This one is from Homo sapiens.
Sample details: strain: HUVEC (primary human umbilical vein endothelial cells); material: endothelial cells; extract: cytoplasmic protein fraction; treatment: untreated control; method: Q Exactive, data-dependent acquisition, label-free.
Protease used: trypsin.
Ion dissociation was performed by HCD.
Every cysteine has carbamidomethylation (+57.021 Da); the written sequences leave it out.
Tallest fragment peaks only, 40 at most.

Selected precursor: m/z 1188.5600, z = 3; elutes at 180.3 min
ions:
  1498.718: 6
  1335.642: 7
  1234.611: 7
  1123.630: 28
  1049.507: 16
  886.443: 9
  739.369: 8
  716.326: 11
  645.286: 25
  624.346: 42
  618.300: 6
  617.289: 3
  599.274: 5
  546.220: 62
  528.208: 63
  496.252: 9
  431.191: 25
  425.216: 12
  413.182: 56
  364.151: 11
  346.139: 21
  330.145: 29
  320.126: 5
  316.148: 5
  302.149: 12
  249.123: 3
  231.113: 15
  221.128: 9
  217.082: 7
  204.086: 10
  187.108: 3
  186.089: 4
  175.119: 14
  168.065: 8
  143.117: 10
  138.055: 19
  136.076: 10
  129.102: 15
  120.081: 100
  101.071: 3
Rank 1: Q[+0.9840]AFTDVATGSLGQGLGAACGMAYTGKYFDKASYR
Match confidence: toss-up, 60%
Alternatives: QAFTDVATGSLGQGLGAACGMAYTGKYFDKASYR as its M+1 isotope [long shot, 20%]; QAFTDVATGSLGQ[+0.9840]GLGAACGMAYTGKYFDKASYR [long shot, 10%]
Source protein: Transketolase (TKT, P29401)
Location: 115-148
Protein's organism: Homo sapiens
Precursor neutral mass: 3562.658 Da
Labelled peaks for the leading candidate:
175.12  y1
425.22  y3
496.25  y4
624.35  y5
739.37  y6
886.44  y7
1049.51  y8
1234.61  y10
1498.72  y12
330.15  b3-18
431.19  b4-18
546.22  b5-18
645.29  b6-18
716.33  b7-18
186.09  internal GQ
217.08  internal TD
221.13  internal FT-28
231.11  internal FT-18
249.12  internal FT
316.15  internal TDV
346.14  internal FTD-18
364.15  internal FTD
101.07  imm Q
120.08  imm F
136.08  imm Y